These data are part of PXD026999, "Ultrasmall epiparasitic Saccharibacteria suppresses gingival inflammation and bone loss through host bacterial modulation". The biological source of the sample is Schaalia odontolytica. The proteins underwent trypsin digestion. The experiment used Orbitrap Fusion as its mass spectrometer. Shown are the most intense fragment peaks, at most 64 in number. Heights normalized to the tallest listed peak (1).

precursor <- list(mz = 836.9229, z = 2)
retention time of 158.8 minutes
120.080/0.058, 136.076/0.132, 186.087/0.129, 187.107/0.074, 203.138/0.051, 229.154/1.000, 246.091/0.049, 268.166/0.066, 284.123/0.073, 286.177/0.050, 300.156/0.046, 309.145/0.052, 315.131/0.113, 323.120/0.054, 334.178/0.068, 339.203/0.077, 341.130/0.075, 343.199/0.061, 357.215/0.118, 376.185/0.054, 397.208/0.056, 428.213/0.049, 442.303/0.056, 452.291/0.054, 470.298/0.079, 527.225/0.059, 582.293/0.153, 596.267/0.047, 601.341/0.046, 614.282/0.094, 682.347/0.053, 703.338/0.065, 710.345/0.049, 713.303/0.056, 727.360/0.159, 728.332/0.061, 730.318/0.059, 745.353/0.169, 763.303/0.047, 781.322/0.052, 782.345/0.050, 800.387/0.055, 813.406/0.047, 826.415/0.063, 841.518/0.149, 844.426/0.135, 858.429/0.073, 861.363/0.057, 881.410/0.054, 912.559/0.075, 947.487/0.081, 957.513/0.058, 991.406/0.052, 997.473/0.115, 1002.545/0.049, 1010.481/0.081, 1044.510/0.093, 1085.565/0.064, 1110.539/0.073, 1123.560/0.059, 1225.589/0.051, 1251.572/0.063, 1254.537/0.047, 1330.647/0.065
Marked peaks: 229.154 -> y2 | 343.199 -> y3 | 286.177 -> b3 | 357.215 -> b4 | 470.298 -> b5 | 601.341 -> b6 | 844.426 -> b8 | 957.513 -> b9 | 1085.565 -> b11 | 1330.647 -> b13 | 268.166 -> b3-H2O | 339.203 -> b4-H2O | 452.291 -> b5-H2O | 826.415 -> b8-H2O | 442.303 -> a5
Peptide call: LATAIMQDLGANMNPL
Conf.: firm
Modified residues: none
Monoisotopic mass: 1671.8324 Da
Intensity explained: 36%
Backbone bonds with an ion: 9 of 15
Taxon: Schaalia odontolytica
Precursor neutral mass: 1671.831 Da
Specificity: one end was not made by the enzyme